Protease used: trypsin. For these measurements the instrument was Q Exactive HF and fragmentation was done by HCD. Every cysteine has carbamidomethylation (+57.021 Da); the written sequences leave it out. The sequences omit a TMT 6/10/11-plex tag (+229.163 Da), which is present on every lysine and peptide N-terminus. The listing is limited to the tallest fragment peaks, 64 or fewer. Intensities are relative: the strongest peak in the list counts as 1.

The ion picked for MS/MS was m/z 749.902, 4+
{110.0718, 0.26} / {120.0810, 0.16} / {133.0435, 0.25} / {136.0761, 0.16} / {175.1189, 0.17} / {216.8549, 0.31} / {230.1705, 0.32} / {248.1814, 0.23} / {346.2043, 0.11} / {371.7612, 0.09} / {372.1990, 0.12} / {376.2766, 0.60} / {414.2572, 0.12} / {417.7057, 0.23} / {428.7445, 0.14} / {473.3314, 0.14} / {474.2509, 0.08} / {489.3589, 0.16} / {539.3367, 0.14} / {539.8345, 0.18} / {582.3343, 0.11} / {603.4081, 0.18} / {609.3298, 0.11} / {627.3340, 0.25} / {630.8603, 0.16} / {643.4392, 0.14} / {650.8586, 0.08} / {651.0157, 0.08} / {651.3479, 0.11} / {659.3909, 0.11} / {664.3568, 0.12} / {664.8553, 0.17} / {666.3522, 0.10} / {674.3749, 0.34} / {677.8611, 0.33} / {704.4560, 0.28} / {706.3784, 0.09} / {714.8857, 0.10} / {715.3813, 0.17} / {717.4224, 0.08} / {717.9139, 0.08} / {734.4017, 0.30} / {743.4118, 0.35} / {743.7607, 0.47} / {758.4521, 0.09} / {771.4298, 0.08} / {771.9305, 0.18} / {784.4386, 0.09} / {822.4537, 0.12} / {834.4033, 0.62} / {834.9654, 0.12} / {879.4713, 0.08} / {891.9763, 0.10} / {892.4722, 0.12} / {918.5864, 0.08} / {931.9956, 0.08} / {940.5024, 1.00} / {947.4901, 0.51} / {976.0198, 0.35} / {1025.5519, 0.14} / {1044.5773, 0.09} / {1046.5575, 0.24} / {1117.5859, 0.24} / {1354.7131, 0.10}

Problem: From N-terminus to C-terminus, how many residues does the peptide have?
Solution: Residue count: 22.

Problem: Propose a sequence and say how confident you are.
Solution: PSPYCIVAPDTVIHCEGEPIKR
Reliability: secure
Close rivals: -

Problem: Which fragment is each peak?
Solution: [(940.5024, "y14(2+)"), (834.4033, "b5"), (947.4901, "b6"), (976.0198, "y15(2+)"), (674.3749, "b4"), (677.8611, "y9(2+)"), (230.1705, "tag ion"), (734.4017, "y10(2+)"), (110.0718, "Imm-H"), (133.0435, "Imm-C(cam)"), (627.3340, "y14(3+)"), (1046.5575, "b7"), (1117.5859, "b8"), (175.1189, "y1"), (136.0761, "Imm-Y"), (1025.5519, "y16(2+)"), (414.2572, "b2"), (892.4722, "y13(2+) M+1"), (609.3298, "y8(2+)"), (651.3479, "y15(3+) M+1"), (1354.7131, "y9"), (891.9763, "y13(2+)"), (371.7612, "y4(2+)"), (931.9956, "y14-NH3(2+)"), (651.0157, "y15(3+)")]

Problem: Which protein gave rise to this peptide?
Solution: Transitional endoplasmic reticulum ATPase (Vcp, P46462), residues 170 to 191.